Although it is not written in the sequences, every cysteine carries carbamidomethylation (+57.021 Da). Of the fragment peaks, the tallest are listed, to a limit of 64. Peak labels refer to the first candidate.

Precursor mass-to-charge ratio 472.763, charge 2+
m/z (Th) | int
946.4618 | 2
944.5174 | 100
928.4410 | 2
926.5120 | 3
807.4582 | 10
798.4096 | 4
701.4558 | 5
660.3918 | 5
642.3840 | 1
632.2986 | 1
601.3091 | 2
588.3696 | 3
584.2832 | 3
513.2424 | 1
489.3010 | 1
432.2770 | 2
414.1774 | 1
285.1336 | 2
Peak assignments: 432.2770 = y3 +AK(hib)K; 660.3918 = y5 +EV; 807.4582 = y6 +F; 285.1336 = b2 +HF; 414.1774 = b3 +E; 513.2424 = b4 +V; 584.2832 = b5 +A; 798.4096 = b6 +K(hib); 642.3840 = y5-18; 944.5174 = precursor
Possible sequences:
#1 HFEVAK(hib)K (very likely, 90%)
PTMs: hydroxyisobutyrylation on K6; Matched intensity: 87%; Species: Mus musculus; Order not shown by the fragments: none

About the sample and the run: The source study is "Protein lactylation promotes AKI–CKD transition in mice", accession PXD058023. The sample was sourced from Mus musculus. The sample: material: kidney. Proteolytic enzyme: trypsin. Spectra from timsTOF Pro. Fragment peaks have been charge-reduced to 1+ wherever their charge could be determined.